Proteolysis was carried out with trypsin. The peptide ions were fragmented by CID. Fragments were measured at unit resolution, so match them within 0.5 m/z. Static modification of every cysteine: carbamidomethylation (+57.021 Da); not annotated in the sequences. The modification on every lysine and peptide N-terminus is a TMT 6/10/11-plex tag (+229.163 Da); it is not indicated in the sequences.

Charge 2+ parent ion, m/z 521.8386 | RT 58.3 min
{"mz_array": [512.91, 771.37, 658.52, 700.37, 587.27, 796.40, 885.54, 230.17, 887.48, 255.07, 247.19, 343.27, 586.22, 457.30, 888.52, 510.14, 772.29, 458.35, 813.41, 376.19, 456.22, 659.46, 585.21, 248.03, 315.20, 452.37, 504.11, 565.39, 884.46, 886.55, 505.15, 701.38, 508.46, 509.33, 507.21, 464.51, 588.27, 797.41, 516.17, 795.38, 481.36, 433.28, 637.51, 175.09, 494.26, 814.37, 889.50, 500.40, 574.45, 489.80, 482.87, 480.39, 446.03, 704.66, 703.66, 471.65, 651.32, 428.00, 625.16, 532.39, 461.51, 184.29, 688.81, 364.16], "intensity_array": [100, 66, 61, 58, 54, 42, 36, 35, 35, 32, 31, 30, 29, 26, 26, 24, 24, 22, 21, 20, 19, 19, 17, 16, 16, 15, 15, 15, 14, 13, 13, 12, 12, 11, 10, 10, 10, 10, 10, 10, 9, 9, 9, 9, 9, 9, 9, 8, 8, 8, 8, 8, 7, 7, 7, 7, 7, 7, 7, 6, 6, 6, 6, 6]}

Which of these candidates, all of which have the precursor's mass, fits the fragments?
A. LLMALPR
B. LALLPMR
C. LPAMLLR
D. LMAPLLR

(A)

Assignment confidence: high, 95%
Ions assigned:
175.09 y1+
315.20 a1+
343.27 b1+
456.22 y4+ or b2+
512.91 precursor-H2O++
587.27 y5+ or b3+
658.52 b4+
659.46 b4+ M+1
700.37 y6+
701.38 y6+ M+1
771.37 b5+
772.29 b5+ M+1